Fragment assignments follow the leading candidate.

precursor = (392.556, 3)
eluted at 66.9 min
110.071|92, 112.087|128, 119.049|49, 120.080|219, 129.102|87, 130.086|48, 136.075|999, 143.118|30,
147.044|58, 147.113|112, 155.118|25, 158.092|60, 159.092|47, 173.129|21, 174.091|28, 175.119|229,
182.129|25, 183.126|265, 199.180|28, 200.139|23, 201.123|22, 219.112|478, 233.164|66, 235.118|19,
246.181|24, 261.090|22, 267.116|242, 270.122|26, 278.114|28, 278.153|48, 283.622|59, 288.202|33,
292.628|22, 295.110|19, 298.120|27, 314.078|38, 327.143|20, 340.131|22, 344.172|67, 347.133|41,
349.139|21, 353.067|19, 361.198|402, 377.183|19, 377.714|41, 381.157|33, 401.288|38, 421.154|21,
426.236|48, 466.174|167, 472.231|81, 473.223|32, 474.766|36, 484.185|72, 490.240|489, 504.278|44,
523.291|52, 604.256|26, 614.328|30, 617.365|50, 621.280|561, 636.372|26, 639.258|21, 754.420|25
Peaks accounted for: imm(H) = 110.071 | imm(R-17) = 112.087 | y1-17 = 158.092 | y1 = 175.119 | a2 = 200.139 | y6^2+ = 377.714 | y7^2+ = 426.236 | y8^2+ = 474.766 | y4 = 504.278 | y5 = 617.365 | y6 = 754.420
Best candidate: QVPPHIELSR
Estimated confidence: 0.90
Intensity explained: 12%
Backbone bonds with an ion: 6 of 9
Organism: Mus musculus
Order taken from the database: Q1-V2, E7-S9

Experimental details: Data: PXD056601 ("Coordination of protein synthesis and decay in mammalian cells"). Species sampled: Mus musculus. Digestion: trypsin. For these measurements the instrument was Orbitrap Exploris 480 and fragmentation was done by HCD.